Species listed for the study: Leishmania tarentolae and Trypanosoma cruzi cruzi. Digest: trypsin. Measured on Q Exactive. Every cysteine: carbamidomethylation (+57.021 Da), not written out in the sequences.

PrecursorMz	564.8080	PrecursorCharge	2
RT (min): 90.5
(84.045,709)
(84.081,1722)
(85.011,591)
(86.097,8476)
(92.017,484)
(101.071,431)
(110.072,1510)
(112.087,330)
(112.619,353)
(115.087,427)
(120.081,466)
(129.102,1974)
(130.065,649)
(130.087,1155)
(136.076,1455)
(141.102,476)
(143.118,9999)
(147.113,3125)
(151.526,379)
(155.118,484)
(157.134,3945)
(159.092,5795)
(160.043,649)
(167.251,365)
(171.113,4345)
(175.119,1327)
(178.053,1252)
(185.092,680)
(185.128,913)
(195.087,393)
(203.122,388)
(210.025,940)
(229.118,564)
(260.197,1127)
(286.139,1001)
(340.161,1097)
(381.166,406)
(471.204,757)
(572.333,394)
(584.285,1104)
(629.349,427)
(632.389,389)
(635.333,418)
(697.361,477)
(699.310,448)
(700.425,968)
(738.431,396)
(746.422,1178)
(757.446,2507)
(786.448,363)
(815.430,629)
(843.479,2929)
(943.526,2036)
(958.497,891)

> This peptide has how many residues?
The peptide is 10 residues long.

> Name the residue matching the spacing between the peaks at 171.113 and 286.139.
A residue mass of 115.027, that of aspartate (D), matches the observed gap of 115.026.

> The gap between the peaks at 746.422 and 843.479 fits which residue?
The gap comes to 97.057. The residue that fits is proline (P), residue mass 97.053.

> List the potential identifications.
GLDPNQMIIK (secure)

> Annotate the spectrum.
84.05 → immonium Q-17
84.08 → immonium K-17
86.10 → immonium L/I
101.07 → immonium Q
129.10 → y1-18
130.09 → y1-17
143.12 → a2
147.11 → y1
171.11 → b2
229.12 → int. LD
260.20 → y2
286.14 → b3
340.16 → int. PNQ
471.20 → int. PNQM
584.29 → int. PNQMI
746.42 → y6
843.48 → y7
958.50 → y8

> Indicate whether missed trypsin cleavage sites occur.
The peptide contains none.